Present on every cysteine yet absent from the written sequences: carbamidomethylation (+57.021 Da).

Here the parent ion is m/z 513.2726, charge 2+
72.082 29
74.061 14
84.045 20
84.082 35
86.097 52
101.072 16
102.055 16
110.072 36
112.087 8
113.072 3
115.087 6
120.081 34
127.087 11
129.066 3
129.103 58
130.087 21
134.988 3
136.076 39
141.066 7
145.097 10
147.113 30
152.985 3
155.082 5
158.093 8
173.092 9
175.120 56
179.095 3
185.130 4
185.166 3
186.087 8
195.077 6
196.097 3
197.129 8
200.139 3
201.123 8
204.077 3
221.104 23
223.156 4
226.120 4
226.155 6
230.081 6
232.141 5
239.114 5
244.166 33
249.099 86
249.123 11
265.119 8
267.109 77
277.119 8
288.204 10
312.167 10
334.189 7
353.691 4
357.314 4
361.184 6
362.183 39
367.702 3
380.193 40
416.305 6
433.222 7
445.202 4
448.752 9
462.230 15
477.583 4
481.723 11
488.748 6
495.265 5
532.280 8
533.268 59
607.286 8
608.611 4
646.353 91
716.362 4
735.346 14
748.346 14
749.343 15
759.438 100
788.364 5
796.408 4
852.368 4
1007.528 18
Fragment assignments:
y7: 759.44
y6: 646.35
b2-18: 249.10
b2: 267.11
y5: 533.27
y1: 175.12
imm L/I: 86.10
b3: 380.19
b3-18: 362.18
imm H: 110.07
imm E-18: 84.05
a1: 102.06
y4: 462.23
imm T: 74.06
int(AT-28): 145.10
y8^2+: 448.75
int(AT): 173.09
imm R-17: 112.09
y1-17: 158.09
y3: 361.18
a2: 239.11
int(AT-18): 155.08
y4-17: 445.20
int(LA): 185.13
Proposed peptides:
* EHLLATGER - firm, 99%
PTMs: none; Mass error: +0.5 ppm; Share of listed intensity explained: 55%; Backbone bonds with an ion: 7 of 8; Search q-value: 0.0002; Observed mass: 1024.531 Da; Residues whose order the peaks leave open: G7-E8

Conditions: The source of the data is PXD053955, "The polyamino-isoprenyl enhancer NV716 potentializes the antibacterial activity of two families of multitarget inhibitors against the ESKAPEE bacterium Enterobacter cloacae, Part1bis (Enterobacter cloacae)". The analysed material came from Enterobacter cloacae. The sample: strain: ATCC 23355; material: cell lysate; extract: streptavidin enrichment of click-labelled proteins. The peptides result from digestion with trypsin. Data were collected on Q Exactive Plus. Fragment m/z values are singly charged equivalents where a charge could be assigned, and as recorded otherwise.